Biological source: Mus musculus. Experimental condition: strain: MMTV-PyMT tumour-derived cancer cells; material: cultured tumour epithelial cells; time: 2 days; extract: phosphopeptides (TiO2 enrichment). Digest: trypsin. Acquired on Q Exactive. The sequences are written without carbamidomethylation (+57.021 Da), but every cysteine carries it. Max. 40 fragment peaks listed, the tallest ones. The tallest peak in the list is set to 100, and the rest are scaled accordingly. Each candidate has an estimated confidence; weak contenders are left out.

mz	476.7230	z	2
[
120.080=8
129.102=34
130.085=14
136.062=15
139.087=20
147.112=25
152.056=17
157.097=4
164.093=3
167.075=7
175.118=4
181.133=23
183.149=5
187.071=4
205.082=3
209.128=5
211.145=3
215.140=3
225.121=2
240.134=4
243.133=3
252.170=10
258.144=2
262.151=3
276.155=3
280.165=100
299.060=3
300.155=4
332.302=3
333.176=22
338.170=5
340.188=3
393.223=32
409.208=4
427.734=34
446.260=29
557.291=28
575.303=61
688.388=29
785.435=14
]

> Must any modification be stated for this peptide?
Yes. Mods: phosphorylation on S1.

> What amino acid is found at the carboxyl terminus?
It is lysine (K).

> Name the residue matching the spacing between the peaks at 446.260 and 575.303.
The gap equals 129.043 and corresponds to glutamate (E), which has a residue mass of 129.043.

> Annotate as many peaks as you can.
[(129.10, "y1-H2O"), (130.09, "y1-NH3"), (147.11, "y1"), (183.15, "int. PL-CO"), (187.07, "int. GE"), (211.15, "int. PL"), (215.14, "int. LE-CO"), (243.13, "int. LE"), (258.14, "y2-H2O"), (276.16, "y2"), (280.17, "b3-H3PO4"), (300.16, "int. ELG"), (333.18, "y3"), (340.19, "int. PLE"), (393.22, "y7^2"), (409.21, "b4-H3PO4"), (427.73, "p-H3PO4^2"), (446.26, "y4"), (557.29, "y5-H2O"), (575.30, "y5"), (688.39, "y6"), (785.44, "y7")]

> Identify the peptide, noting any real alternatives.
S[Phospho]PLELGEK [0.99]